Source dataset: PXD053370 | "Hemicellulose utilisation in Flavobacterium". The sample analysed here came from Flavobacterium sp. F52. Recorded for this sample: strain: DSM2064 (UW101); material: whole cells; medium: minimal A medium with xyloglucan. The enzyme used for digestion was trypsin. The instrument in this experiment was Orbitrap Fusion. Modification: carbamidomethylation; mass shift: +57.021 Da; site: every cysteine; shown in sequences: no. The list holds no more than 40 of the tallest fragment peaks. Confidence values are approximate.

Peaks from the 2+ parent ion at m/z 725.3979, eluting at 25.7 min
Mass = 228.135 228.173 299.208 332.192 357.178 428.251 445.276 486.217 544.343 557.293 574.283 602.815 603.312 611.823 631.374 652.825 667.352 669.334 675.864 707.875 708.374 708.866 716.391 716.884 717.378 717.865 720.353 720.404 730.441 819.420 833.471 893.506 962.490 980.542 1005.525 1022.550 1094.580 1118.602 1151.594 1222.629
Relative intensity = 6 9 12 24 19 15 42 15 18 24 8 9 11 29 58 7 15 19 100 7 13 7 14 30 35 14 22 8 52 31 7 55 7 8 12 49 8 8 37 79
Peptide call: VKAEEYVSVLGQK
P(correct): 0.99
Other possibilities: none
Molecular formula: C65H108N16O21
Mass error: -4.3 ppm
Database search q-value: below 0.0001
Assignments:
228.173: b2
299.208: b3
332.192: y3
428.251: b4
445.276: y4
544.343: y5
557.293: b5
602.815: y11-H2O^2+
603.312: y11-NH3^2+
611.823: y11^2+
631.374: y6
667.352: y12-NH3^2+
675.864: y12^2+
716.391: precursor-H2O^2+
716.884: precursor-NH3^2+
720.353: b6
730.441: y7
819.420: b7
893.506: y8
1005.525: b9
1022.550: y9
1118.602: b10
1151.594: y10
1222.629: y11